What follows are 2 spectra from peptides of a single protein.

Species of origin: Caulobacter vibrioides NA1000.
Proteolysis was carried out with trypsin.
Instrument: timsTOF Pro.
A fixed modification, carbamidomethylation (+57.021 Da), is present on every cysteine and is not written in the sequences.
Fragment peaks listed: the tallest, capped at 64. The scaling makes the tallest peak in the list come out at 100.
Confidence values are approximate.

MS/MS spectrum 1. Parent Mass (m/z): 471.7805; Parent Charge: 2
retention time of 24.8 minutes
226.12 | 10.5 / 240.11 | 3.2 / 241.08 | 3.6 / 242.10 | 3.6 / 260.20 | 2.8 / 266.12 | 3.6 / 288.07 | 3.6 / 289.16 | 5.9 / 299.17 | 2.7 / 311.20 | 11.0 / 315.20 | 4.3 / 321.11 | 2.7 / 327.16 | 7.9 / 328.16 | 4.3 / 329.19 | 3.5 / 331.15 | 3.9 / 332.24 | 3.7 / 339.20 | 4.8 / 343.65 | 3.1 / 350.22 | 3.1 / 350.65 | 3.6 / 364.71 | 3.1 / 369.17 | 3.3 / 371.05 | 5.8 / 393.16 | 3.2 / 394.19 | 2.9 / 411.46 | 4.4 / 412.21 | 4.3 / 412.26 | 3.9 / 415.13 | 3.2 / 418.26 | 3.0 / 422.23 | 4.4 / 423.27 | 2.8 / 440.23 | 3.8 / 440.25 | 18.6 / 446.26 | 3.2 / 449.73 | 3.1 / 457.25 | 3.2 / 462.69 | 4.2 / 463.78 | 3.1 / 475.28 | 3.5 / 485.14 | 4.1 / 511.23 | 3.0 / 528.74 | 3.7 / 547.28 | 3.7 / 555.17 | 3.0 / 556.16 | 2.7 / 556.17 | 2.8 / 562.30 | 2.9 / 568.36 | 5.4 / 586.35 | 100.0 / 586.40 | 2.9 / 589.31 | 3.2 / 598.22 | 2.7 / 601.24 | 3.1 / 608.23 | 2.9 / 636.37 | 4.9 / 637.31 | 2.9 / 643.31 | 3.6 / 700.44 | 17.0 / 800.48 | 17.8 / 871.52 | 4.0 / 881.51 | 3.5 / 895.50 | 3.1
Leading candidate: AATIPASALK
Estimated probability: 99%
Ion assignments: b3-H2O (226.12) | y2 (260.20) | PASA internal (327.16) | b4-H2O (339.20) | y7++ (350.22) | y4 (418.26) | PASAL internal (440.25) | y6 (586.35) | y8 (800.48) | y9 (871.52)

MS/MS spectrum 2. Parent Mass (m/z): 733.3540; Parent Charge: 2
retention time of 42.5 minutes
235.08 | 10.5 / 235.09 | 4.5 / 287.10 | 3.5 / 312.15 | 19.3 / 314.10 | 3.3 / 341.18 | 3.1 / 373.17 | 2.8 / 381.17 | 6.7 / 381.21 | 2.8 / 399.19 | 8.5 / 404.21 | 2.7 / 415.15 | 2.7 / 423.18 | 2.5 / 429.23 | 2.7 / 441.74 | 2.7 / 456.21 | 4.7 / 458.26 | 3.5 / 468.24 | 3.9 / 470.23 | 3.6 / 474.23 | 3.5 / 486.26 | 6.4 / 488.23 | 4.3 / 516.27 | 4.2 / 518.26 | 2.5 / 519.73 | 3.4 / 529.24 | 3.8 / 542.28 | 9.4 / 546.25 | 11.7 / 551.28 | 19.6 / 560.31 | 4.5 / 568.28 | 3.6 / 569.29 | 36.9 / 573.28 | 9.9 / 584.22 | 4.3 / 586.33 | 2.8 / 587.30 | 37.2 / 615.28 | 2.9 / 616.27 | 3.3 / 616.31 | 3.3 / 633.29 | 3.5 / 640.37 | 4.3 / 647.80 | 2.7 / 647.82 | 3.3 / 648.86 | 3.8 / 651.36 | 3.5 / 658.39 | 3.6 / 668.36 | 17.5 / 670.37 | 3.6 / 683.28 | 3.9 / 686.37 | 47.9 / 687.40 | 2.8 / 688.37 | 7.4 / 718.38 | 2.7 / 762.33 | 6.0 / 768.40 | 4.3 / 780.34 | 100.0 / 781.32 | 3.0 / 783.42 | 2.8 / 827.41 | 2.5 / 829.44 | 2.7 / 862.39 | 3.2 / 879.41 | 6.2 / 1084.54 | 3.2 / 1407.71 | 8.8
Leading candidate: TVLDSAVPVDSFSE
Estimated probability: 99%
Ion assignments: y2 (235.09) | PVDS internal (399.19) | b4 (429.23) | b5 (516.27) | PVDSF internal (546.25) | b6-H2O (569.29) | y5 (584.22) | b6 (587.30) | PVDSFS internal (633.29) | b7-H2O (668.36) | y6 (683.28) | b7 (686.37) | y7-H2O (762.33) | y7 (780.34) | b8 (783.42) | y8 (879.41) | b11 (1084.54)

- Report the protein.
  TonB-dependent outer membrane receptor (CCNA_01149, A0A0H3C8R7).

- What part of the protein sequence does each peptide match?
  TVLDSAVPVDSFSE (61-74), AATIPASALK (150-159).

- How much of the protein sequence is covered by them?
  24 out of 878 residues (3%).